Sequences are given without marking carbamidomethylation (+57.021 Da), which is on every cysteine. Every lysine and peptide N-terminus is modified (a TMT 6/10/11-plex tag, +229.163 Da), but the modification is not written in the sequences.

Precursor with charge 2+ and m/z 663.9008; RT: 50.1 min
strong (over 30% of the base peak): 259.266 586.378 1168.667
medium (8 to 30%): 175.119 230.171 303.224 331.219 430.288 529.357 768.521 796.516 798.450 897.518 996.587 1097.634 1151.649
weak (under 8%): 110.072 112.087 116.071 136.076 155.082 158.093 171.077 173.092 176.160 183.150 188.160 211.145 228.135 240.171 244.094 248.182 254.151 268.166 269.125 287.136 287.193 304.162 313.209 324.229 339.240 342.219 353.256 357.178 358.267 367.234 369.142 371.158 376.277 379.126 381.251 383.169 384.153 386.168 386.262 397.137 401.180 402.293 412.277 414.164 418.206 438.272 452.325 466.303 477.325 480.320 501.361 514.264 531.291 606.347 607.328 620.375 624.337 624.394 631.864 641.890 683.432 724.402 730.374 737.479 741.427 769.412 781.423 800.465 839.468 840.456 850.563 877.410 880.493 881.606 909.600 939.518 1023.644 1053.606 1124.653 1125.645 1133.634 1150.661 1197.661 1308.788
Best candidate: TVVGPLINER 0.99
Modified residues: only the fixed ones | Chemical formula: C56[13C]4H104N15[15N]O17 | Calculated monoisotopic mass: 1325.7870 Da | Error: +0.0 ppm | Intensity explained: 47% | Backbone bonds with an ion: 9 of 9 | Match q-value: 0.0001 | Observed mass: 1325.787 Da | Residues whose order the peaks leave open: none
Fragment assignments:
| m/z | ion |
|---|---|
| 112.087 | immonium R-NH3 |
| 158.093 | y1-NH3 |
| 175.119 | y1 |
| 230.171 | whole tag |
| 254.151 | internal VGP |
| 268.166 | internal GPL |
| 287.136 | y2-NH3 |
| 303.224 | a1 |
| 304.162 | y2 |
| 324.229 | internal PLI |
| 331.219 | b1 |
| 357.178 | internal INE |
| 367.234 | internal VGPL |
| 381.251 | internal GPLI |
| 401.180 | y3-NH3 |
| 402.293 | a2 |
| 412.277 | b2-H2O |
| 418.206 | y3 |
| 430.288 | b2 |
| 438.272 | internal PLIN |
| 501.361 | a3 |
| 514.264 | y4-NH3 |
| 529.357 | b3 |
| 531.291 | y4 |
| 586.378 | b4 |
| 683.432 | b5 |
| 724.402 | y6-NH3 |
| 741.427 | y6 |
| 768.521 | a6 |
| 781.423 | y7-NH3 |
| 796.516 | b6 |
| 798.450 | y7 |
| 880.493 | y8-NH3 |
| 881.606 | a7 |
| 897.518 | y8 |
| 909.600 | b7 |
| 996.587 | y9 |
| 1023.644 | b8 |

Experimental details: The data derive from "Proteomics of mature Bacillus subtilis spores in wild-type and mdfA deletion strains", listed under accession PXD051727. Sample: Bacillus subtilis PY79. Recorded for this sample: strain: PY79; material: mature spores; extract: high pH reversed-phase peptide fraction; fraction: 4. The sample was digested using trypsin. Mass spectrometer: Orbitrap Fusion.